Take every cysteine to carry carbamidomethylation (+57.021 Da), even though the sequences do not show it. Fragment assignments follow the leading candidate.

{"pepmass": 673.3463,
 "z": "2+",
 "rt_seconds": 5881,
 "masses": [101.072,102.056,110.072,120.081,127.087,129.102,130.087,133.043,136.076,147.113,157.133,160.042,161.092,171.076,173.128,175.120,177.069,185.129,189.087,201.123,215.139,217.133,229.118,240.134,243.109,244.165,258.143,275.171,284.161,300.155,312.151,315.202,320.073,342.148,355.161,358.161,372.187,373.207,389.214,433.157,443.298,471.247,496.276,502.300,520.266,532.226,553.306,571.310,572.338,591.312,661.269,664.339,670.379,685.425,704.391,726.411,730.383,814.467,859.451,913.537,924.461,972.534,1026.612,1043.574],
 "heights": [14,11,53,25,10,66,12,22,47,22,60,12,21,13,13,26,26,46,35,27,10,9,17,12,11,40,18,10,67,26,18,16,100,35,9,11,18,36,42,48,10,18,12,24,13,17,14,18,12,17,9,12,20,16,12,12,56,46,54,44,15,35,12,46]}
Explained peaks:
147.113: y1
244.165: y2
315.202: y3
443.298: y4
572.338: y5
685.425: y6
814.467: y7
913.537: y8
1026.612: y9
160.042: b1
320.073: b2
433.157: b3
532.226: b4
661.269: b5
129.102: y1-H2O
130.087: y1-NH3
664.339: p-H2O 2+
471.247: VEIE internal
102.056: immonium E
133.043: immonium C(cam)
Call: (fo)-MCLVEIEKAPK 0.90
Modifications: formylation on the N-terminus
Calculated monoisotopic mass: 1344.6781 Da
Explained intensity: 33%
Protein match: NADH-ubiquinone oxidoreductase 75 kDa subunit, mitochondrial (Ndufs1, Q91VD9)
Position in protein: 77-87
Species: Mus musculus
Neutral mass: 1344.678 Da

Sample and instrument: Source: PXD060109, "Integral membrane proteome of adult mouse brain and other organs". Organism(s): Mus musculus. Recorded for this sample: genotype: wild type; material: heart; extract: integral membrane fraction (carbonate-extracted); time: adult. enzyme=trypsin.